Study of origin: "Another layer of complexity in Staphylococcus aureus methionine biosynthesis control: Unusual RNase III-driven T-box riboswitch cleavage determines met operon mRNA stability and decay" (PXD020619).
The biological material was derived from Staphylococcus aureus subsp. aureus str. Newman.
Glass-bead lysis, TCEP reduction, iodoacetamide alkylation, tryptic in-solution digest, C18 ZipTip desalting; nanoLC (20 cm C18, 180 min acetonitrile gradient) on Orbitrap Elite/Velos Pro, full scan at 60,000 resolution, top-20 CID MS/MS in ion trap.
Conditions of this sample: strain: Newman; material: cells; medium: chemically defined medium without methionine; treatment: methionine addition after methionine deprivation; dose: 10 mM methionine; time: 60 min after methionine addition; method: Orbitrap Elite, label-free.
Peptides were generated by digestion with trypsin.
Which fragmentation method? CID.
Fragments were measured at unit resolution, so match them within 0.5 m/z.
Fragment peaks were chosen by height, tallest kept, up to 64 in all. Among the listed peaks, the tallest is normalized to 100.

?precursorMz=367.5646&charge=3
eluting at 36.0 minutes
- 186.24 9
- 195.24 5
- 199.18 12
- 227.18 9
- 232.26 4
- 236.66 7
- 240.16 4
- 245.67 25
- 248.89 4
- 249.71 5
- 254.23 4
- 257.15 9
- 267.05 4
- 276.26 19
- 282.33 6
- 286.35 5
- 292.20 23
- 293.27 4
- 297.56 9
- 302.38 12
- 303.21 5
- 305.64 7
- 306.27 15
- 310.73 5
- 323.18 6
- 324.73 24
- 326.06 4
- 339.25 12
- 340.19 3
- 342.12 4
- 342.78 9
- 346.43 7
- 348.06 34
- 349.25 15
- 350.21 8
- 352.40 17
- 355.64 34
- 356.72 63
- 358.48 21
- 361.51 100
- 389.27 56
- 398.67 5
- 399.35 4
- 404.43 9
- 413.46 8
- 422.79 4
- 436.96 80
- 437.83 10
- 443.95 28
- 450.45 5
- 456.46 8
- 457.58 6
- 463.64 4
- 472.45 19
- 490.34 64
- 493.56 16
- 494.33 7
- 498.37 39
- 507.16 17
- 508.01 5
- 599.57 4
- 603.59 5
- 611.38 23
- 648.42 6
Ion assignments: b2-NH3 = 240.16; y4++ = 245.67; b4++ = 249.71; b2 = 257.15; y2 = 276.26; y5++ = 302.38; b5++ = 306.27; b6++ = 356.72; precursor-H2O+++ = 361.51; y3 = 389.27; b7-H2O++ = 404.43; y7++ = 422.79; y4 = 490.34; b4 = 498.37; b5 = 611.38
First choice: [Carbamidomethyl]-AKLQITLTR 35% or AK[Carbamidomethyl]LQITLTR 35%
Localization is not certain.
Measured neutral mass: 1099.672 Da